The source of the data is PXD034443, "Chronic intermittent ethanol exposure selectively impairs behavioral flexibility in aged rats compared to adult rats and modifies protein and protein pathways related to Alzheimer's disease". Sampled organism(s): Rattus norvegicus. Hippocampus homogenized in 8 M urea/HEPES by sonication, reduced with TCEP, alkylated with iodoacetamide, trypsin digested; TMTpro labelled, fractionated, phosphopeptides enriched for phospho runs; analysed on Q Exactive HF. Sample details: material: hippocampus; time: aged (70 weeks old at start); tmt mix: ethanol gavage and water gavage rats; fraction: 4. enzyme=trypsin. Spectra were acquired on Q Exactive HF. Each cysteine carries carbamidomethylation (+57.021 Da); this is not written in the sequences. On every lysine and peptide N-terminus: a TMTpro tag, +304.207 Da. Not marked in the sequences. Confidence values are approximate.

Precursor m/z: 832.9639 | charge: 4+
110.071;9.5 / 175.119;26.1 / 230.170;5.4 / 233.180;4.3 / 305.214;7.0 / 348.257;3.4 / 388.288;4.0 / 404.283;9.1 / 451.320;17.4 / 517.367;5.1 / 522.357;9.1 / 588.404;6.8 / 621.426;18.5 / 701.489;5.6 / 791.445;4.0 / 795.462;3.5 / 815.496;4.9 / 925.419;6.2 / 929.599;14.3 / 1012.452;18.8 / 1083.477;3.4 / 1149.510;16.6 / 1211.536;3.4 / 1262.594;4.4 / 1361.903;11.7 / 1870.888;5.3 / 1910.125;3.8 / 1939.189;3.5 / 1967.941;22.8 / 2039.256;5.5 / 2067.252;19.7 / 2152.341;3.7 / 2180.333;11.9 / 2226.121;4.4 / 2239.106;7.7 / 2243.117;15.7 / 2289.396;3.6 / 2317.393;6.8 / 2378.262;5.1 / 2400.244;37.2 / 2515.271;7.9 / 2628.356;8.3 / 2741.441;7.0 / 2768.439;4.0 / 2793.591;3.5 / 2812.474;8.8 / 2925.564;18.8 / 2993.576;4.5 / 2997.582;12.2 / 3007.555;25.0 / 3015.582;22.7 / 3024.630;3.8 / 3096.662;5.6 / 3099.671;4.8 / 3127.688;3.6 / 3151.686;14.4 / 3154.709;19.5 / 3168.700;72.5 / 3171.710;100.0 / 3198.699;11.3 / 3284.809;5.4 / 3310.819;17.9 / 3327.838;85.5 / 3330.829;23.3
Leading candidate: unassigned